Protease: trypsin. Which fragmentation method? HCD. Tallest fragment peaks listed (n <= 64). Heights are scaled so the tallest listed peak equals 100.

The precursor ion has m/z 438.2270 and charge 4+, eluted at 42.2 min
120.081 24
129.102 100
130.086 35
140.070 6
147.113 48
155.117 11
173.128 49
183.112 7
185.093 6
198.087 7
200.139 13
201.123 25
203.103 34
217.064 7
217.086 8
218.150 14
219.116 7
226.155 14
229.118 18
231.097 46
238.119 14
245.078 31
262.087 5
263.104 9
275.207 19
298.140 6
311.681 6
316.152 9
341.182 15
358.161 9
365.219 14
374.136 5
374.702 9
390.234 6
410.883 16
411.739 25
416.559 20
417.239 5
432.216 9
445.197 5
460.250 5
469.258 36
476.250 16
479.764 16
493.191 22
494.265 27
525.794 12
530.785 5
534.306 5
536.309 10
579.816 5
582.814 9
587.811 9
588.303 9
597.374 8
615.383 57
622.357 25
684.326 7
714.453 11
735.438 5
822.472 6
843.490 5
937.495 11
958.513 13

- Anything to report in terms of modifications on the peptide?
  No modification to report.

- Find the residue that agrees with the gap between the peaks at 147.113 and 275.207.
  The match is lysine (K): gap 128.094, residue mass 128.095.

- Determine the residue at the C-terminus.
  Lysine, i.e. K.

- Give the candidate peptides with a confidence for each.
  TEFDVSLDEVPKDKK
Conf.: high

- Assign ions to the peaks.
  - 129.10: y1-H2O+
- 615.38: y5+
- 147.11: y1+
- 231.10: b2+
- 130.09: y1-NH3+
- 203.10: a2+
- 120.08: imm(F)
- 493.19: b4+
- 275.21: y2+
- 479.76: y8++
- 341.18: int. PKD
- 958.51: y8+
- 714.45: y6+
- 536.31: y9++
- 358.16: int. LDE
- 316.15: int. SLD
- 597.37: y5-H2O+
- 390.23: y3+
- 298.14: int. SLD-H2O
- 843.49: y7+
- 579.82: y10++

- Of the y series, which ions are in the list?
  y1, y2, y3, y5, y6, y7, y8, y9 and y10.

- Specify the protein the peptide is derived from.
  Large ribosomal subunit protein bL12c (rpl12, A0A0R6M2M9, Undaria pinnatifida), residues 61 to 75 (shared; other genes: 1).